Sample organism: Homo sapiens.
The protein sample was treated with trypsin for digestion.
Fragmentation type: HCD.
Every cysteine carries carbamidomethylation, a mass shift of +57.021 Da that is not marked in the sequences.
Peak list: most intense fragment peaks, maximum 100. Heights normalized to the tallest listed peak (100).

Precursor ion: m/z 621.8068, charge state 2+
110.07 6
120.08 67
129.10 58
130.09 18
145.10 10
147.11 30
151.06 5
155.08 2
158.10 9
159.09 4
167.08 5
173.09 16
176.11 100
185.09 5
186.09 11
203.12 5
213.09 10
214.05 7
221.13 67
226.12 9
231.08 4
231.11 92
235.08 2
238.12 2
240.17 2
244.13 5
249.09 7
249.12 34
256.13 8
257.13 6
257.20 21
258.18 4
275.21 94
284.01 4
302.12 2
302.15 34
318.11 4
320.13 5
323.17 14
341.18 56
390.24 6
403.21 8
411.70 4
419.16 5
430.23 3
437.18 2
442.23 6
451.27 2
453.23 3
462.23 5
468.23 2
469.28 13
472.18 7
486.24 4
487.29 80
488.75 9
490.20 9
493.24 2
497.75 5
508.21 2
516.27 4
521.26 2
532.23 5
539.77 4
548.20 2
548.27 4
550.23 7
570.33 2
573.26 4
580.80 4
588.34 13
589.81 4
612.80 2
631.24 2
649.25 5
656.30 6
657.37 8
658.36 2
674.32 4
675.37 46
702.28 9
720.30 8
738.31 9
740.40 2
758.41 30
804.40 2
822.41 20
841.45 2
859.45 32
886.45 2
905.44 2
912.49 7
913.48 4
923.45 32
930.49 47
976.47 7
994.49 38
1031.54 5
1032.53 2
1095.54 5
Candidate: FTATM(+15.99)STPDKK
Match confidence: 99%
Not ruled out: -
Theoretical neutral mass: 1241.5962 Da
Precursor mass error: +2.3 ppm
Matched intensity: 77%
Bond coverage: 10 of 10
From protein: Protein lin-9 homolog (LIN9, Q5TKA1)
Precursor neutral mass: 1241.599 Da
Peak labels:
275.21 → y2
231.11 → b2-H2O
487.29 → y4
221.13 → a2
120.08 → imm. F
129.10 → y1-H2O
341.18 → internal PDK
930.49 → y9-CH4SO
675.37 → y6
994.49 → y9
302.15 → b3-H2O
249.12 → b2
859.45 → y8-CH4SO
923.45 → y8
147.11 → y1
758.41 → y7-CH4SO
257.20 → y2-H2O
822.41 → y7
130.09 → y1-NH3
173.09 → internal TA
469.28 → y4-H2O
588.34 → y5
145.10 → internal TA-CO
213.09 → internal PD
738.31 → b7-H2O
488.75 → y9-H2O^2
550.23 → b5-H2O
249.09 → internal TM(+15.99)
976.47 → y9-H2O
390.24 → y3
442.23 → internal TPDK
497.75 → y9^2
1031.54 → y10-CH4SO
1095.54 → y10
185.09 → internal PD-CO
462.23 → y8^2
320.13 → internal ATM(+15.99)
244.13 → internal DK
589.81 → parent-CH4SO^2
231.08 → internal TM(+15.99)-H2O
516.27 → y10-CH4SO^2
548.27 → y10^2
258.18 → y2-NH3
411.70 → y7^2
430.23 → y8-CH4SO^2
453.23 → y8-H2O^2
235.08 → internal M(+15.99)S
570.33 → y5-H2O
612.80 → parent-H2O^2
155.08 → internal TA-H2O
804.40 → y7-H2O
437.18 → internal TM(+15.99)ST
905.44 → y8-H2O